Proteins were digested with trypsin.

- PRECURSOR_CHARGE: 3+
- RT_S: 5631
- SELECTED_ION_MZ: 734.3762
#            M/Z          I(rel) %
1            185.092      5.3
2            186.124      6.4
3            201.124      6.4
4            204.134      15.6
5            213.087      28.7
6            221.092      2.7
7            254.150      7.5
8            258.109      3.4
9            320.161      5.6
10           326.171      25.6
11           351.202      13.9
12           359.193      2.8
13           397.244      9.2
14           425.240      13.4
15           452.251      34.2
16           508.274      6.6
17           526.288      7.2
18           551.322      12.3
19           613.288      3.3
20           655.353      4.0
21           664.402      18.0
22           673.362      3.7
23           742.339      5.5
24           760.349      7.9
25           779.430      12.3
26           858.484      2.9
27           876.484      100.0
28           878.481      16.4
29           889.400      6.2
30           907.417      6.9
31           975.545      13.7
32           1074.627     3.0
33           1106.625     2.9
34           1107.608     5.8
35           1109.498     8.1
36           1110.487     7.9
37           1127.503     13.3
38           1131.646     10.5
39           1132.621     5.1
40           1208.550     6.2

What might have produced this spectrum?
ASLSGSQEFYGVVPDLVTFGK
Match probability: 0.99

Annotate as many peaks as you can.
876.48 y8+, 452.25 y4+, 213.09 PD internal, 326.17 PDL internal, 664.40 y6+, 204.13 y2+, 351.20 y3+, 975.55 y9+, 425.24 VPDL internal, 1127.50 b11+, 779.43 y7+, 551.32 y5+, 1131.65 y11+, 1109.50 b11-H2O+, 760.35 b8+, 1110.49 b11-H2O+ isotope, 254.15 b3-H2O+, 526.29 PDLVT internal, 907.42 b9+, 201.12 SL internal, 186.12 y2-H2O+, 1208.55 b12-H2O+, 889.40 b9-H2O+, 320.16 YGV internal, 742.34 b8-H2O+, 185.09 PD-CO internal, 673.36 PDLVTF internal, 258.11 QE internal, 1074.63 y10+, 359.19 b4+, 221.09 YG internal

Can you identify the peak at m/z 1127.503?
The m/z 1127.503 peak is b11+, meaning the first 11 residues (ASLSGSQEFYG), charge 1+.